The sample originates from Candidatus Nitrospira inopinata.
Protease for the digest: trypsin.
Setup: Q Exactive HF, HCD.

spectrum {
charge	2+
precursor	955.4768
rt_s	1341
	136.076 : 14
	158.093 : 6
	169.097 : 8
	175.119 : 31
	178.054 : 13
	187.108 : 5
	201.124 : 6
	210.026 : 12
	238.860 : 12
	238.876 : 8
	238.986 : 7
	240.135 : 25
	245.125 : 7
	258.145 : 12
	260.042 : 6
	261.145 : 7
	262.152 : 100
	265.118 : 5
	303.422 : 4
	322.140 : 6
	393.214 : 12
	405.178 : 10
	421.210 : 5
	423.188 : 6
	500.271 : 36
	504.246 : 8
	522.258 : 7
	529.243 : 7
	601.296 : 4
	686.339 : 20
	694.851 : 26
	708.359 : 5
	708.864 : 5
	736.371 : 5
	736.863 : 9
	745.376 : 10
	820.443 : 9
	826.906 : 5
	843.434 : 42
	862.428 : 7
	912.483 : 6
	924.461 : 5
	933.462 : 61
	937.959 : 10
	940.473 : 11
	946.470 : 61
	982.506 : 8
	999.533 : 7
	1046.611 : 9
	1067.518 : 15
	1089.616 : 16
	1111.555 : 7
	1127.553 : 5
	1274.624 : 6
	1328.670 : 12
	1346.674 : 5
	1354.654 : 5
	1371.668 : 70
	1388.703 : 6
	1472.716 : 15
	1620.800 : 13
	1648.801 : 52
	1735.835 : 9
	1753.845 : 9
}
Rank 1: VSAYTPYERPQNIESR (very high, 99%)
Matched intensity: 72%
Bond coverage: 8 of 15
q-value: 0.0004
Protein match: Putative Efflux transporter, membrane fusion protein (NITINOP_0488, A0A0S4KQK5)
Location: 81-96
Protein's organism: Candidatus Nitrospira
Observed mass: 1908.939 Da
Annotated peaks: y2 = 262.15, y11-NH3 = 1371.67, prec-H2O(2+) = 946.47, b14 = 1648.80, y7 = 843.43, y8(2+) = 500.27, y1 = 175.12, y11(2+) = 694.85, b3-H2O = 240.14, y11-NH3(2+) = 686.34, y12-NH3 = 1472.72, b9 = 1067.52, immonium Y = 136.08, a14 = 1620.80, b3 = 258.15, a4 = 393.21, y12(2+) = 745.38, b15 = 1735.84, y12-NH3(2+) = 736.86, y8-NH3 = 982.51, b5-H2O = 504.25, b2-H2O = 169.10, y2-NH3 = 245.13, y8 = 999.53, y14(2+) = 862.43, b5 = 522.26, y9-NH3 = 1111.56, y1-NH3 = 158.09, y11 = 1388.70, internal-SAYT = 423.19, internal-SAY = 322.14, b11-H2O = 1274.62, b2 = 187.11, y12-H2O(2+) = 736.37, internal-YT = 265.12, y13(2+) = 826.91, b4 = 421.21, b6-H2O = 601.30